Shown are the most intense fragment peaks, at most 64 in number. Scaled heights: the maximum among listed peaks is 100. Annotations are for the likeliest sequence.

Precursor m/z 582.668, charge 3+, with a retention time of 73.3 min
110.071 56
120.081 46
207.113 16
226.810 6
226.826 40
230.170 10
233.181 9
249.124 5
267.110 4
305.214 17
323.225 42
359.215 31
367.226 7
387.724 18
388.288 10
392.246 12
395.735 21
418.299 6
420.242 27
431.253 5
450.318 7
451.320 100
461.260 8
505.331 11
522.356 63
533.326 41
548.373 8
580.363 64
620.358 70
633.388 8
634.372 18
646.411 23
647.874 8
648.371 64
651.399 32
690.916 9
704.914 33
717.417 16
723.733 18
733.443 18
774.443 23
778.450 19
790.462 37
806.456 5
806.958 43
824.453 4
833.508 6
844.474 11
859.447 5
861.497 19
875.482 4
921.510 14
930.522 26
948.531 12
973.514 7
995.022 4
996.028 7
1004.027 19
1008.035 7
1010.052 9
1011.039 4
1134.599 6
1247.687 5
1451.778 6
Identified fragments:
451.320 y1
620.358 b3
522.356 y2
120.081 imm F
790.462 b5
651.399 y3
930.522 b7-H2O
861.497 b6
634.372 y3-NH3
733.443 b4
305.214 cleaved tag
392.246 b1
948.531 b7
505.331 b2
633.388 y3-H2O
833.508 a6
Candidate peptides:
  [TMTpro]-SLDLGASFEAK[TMTpro] 99%
Calculated monoisotopic mass: 1744.9856 Da
Matched intensity: 38%
Measured neutral mass: 1744.982 Da
Order not fixed by the main ion series: none

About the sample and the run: Taxonomy: Bdellovibrio bacteriovorus HD100. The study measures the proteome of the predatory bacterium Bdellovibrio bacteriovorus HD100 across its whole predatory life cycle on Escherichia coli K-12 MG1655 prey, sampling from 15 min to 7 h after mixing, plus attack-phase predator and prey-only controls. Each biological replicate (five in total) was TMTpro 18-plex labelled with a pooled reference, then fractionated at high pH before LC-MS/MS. Sample details: strain: HD100 and K-12 MG1655; material: cell pellet; genotype: wild type; medium: Ca/HEPES buffer. Protease: trypsin. Mass spectrometer: Orbitrap Fusion Lumos.